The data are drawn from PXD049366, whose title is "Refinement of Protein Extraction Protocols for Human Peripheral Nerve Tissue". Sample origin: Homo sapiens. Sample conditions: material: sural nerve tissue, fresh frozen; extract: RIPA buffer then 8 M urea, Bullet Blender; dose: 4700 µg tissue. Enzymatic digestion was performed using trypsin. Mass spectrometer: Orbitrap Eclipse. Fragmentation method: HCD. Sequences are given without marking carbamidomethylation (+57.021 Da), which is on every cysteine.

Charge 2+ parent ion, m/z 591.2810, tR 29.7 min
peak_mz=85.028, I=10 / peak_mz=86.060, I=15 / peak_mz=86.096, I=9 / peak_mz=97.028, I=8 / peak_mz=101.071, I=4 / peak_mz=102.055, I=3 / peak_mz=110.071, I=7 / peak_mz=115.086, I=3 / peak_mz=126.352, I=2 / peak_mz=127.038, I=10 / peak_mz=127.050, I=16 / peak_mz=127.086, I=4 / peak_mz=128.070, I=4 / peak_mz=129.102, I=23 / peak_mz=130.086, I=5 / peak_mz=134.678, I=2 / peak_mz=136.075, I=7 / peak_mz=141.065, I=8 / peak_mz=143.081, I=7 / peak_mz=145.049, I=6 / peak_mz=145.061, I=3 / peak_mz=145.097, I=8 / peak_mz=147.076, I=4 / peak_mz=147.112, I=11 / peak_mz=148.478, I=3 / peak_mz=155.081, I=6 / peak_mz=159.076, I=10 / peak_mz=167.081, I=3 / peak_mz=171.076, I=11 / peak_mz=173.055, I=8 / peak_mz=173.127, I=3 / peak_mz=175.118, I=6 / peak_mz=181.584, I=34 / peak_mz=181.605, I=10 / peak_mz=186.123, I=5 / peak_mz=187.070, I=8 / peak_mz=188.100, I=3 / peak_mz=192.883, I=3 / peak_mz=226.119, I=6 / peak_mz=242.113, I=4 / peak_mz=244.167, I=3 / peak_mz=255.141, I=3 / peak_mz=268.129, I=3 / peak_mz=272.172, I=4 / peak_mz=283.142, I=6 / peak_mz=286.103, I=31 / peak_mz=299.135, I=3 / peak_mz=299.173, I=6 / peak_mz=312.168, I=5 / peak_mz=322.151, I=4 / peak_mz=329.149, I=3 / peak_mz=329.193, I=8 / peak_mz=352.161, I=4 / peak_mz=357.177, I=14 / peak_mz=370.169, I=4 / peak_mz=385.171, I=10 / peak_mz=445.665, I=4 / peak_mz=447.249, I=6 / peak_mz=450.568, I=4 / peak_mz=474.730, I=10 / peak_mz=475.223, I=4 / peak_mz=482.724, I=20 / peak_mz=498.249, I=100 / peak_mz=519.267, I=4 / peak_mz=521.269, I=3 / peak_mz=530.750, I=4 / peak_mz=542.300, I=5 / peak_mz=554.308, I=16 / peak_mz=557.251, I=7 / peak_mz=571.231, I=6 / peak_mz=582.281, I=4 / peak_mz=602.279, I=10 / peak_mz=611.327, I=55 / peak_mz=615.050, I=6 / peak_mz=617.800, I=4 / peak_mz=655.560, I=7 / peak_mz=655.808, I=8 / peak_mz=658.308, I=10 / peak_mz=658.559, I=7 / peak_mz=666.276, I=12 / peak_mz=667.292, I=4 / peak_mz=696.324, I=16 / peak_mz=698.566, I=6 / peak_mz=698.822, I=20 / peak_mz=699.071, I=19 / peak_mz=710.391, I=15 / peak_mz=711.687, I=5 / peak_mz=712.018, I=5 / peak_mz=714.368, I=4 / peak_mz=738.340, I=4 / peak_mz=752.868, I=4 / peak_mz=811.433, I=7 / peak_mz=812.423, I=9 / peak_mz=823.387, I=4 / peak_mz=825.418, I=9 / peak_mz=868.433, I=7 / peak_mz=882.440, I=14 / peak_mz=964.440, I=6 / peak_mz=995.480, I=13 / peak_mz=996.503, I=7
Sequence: GEP(+15.99)GDVGPQGPR (fairly high)
Modifications: oxidation on P3; Molecular formula: C48H76N16O19; Calculated mass: 1180.5473 Da; Explained intensity: 36%; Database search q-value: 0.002; From protein: Collagen alpha-1(V) chain (COL5A1, P20908); Species: Homo sapiens; Order taken from the database: G1-E2, P8-Q9
Assignments:
498.249 y10++
611.327 y6
286.103 internal-P(+15.99)GD
554.308 y5
710.391 y7
882.440 y9
995.480 y10
159.076 a2
385.171 internal-P(+15.99)GDV
825.418 y8
187.070 b2
329.193 y3
175.118 y1
571.231 b6
283.142 internal-GPQ
312.168 y3-NH3
582.281 precursor-H2O++
272.172 y2
101.071 imm(Q)
255.141 y2-NH3
102.055 imm(E)